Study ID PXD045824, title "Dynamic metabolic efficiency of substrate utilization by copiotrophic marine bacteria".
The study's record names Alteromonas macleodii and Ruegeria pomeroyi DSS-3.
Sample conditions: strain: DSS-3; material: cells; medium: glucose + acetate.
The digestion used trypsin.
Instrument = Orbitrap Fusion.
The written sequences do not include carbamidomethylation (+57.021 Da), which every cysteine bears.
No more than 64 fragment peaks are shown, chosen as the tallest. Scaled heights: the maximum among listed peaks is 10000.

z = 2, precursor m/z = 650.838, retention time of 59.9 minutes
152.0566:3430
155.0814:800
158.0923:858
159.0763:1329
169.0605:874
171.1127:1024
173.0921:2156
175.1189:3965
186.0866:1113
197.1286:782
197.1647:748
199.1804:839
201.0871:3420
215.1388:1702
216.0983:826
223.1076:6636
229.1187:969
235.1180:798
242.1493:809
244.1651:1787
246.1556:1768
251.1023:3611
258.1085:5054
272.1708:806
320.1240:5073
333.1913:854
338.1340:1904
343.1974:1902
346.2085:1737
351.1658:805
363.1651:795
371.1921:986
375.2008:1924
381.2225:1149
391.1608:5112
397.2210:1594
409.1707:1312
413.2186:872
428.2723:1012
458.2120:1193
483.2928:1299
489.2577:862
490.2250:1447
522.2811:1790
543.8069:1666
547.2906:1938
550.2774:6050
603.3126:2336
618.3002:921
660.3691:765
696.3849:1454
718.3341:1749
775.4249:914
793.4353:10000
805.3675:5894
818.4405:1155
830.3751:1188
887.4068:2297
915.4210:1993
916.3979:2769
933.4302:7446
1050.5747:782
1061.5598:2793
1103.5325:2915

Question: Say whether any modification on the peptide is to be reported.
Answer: Nope.

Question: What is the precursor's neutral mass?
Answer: M = (m/z − 1.00728) × 2 = 1299.661 Da.

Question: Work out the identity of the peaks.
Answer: 223.1076 a2 | 244.1651 y2 | 251.1023 b2 | 320.1240 b3-H2O | 338.1340 b3 | 381.2225 y3 | 391.1608 b4-H2O | 397.2210 y7++ | 409.1707 b4 | 413.2186 internal PPAF | 490.2250 b5-H2O | 550.2774 internal PPAFH | 696.3849 y6 | 793.4353 y7 | 1050.5747 y10

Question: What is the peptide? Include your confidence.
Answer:
1. SYSAVPPAFHPK	confident

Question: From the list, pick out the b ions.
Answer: b2, b3 and b4.